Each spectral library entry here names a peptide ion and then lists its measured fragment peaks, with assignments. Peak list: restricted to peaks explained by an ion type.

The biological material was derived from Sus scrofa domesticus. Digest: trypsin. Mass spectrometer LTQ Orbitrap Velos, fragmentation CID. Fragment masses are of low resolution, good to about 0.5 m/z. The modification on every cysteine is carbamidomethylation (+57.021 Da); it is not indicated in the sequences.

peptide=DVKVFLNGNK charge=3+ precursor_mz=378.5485
187.10 46 a2
215.20 7 b2
460.39 100 y8^2+
Estimated probability: 0.90

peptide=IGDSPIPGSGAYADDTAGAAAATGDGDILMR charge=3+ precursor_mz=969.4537
306.26 8 y2
419.40 41 y3
532.40 23 y4
565.47 6 b6-18
583.29 50 b6
659.77 7 y14^2+
704.64 11 y6
719.41 11 b8-18
737.45 6 b8
746.09 7 y16^2+
819.55 8 y7
824.65 11 b9
858.89 51 b19^2+
876.56 79 y8
877.53 8 y8 13C
977.40 6 y9
1016.32 45 b23^2+
1030.66 26 y10-18
1048.64 12 y10
1115.52 26 b12
1116.43 7 b12 13C
1119.60 18 y11
1120.61 6 y11 13C
1172.66 11 y12-18
1190.78 14 y12
1244.50 27 b28^2+ or y13-17
1261.69 16 y13
1301.46 100 b29^2+
1367.10 27 b30^2+
Estimated probability: 0.99

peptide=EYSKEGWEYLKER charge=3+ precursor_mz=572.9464
175.20 13 y1
265.22 11 a2
273.37 7 y4^2+
275.21 9 b2-18
304.33 22 y2
354.82 51 y5^2+
362.23 11 b3-18
432.30 100 y3
433.34 19 y3 13C
475.96 14 y11^3+
508.25 10 b4
512.37 19 y7^2+
530.24 22 y12^3+
541.00 54 y8^2+
545.38 68 y4
596.57 32 y9-18^2+
605.62 71 y9^2+
619.40 18 b5-18
669.66 16 y10^2+
708.50 54 y5
709.58 23 y5 13C
713.20 100 y11^2+
837.59 16 y6
Estimated probability: 0.99

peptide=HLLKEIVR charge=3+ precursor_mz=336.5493
110.16 56 Imm-H
175.09 83 y1
223.17 21 a2
246.81 10 b4^2+
251.22 94 b2
274.22 84 y2
302.37 23 b5-18^2+
311.51 40 b5^2+
346.33 46 b3-18
364.40 26 b3
365.52 8 b3 13C
379.49 11 y6^2+
387.40 100 y3
388.39 15 y3 13C
435.88 16 y7^2+
492.36 10 b4
516.34 49 y4
517.40 11 y4 13C
Estimated probability: 0.99